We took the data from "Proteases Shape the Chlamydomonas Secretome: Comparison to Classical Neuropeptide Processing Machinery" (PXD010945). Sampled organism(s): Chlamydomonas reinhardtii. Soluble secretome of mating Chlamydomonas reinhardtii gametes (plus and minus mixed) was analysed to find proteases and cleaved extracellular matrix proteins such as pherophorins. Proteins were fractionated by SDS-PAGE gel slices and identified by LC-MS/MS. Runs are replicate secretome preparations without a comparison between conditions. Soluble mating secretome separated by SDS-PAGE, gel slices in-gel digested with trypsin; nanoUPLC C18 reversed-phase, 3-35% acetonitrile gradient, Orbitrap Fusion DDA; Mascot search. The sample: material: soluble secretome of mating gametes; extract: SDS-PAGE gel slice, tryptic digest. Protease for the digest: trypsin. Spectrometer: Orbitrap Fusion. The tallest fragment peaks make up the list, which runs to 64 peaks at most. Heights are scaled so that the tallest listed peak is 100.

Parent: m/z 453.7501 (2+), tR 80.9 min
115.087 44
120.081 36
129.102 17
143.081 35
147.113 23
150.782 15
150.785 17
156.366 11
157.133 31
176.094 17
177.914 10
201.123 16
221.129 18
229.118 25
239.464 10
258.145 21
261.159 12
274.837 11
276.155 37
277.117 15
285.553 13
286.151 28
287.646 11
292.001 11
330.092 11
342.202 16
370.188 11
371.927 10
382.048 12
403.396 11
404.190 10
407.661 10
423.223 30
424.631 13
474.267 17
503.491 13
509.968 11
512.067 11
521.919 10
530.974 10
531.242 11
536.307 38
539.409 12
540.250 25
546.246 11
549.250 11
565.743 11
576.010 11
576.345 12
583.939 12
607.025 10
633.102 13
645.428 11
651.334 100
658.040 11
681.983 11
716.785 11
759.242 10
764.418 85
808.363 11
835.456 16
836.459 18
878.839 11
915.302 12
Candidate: AALDLFEK
How sure: 99%
Mods: none
Calculated mass: 905.4858 Da
Precursor error: -0.2 ppm
Source protein: MEKHLA domain-containing protein (CHLRE_03g186000v5, A0A2K3DY23)
Matched peaks:
115.087 44 a2
120.081 36 immonium F
129.102 17 y1-H2O
143.081 35 b2
147.113 23 y1
150.782 15 unassigned
150.785 17 unassigned
156.366 11 unassigned
157.133 31 unassigned
176.094 17 unassigned
177.914 10 unassigned
201.123 16 unassigned
221.129 18 unassigned
229.118 25 unassigned
239.464 10 unassigned
258.145 21 y2-H2O
261.159 12 unassigned
274.837 11 unassigned
276.155 37 y2
277.117 15 unassigned
285.553 13 unassigned
286.151 28 unassigned
287.646 11 unassigned
292.001 11 unassigned
330.092 11 unassigned
342.202 16 internal LDL
370.188 11 unassigned
371.927 10 unassigned
382.048 12 unassigned
403.396 11 unassigned
404.190 10 unassigned
407.661 10 unassigned
423.223 30 y3
424.631 13 unassigned
474.267 17 unassigned
503.491 13 unassigned
509.968 11 unassigned
512.067 11 unassigned
521.919 10 unassigned
530.974 10 unassigned
531.242 11 unassigned
536.307 38 y4
539.409 12 unassigned
540.250 25 unassigned
546.246 11 unassigned
549.250 11 unassigned
565.743 11 unassigned
576.010 11 unassigned
576.345 12 unassigned
583.939 12 unassigned
607.025 10 unassigned
633.102 13 unassigned
645.428 11 unassigned
651.334 100 y5
658.040 11 unassigned
681.983 11 unassigned
716.785 11 unassigned
759.242 10 unassigned
764.418 85 y6
808.363 11 unassigned
835.456 16 y7
836.459 18 unassigned
878.839 11 unassigned
915.302 12 unassigned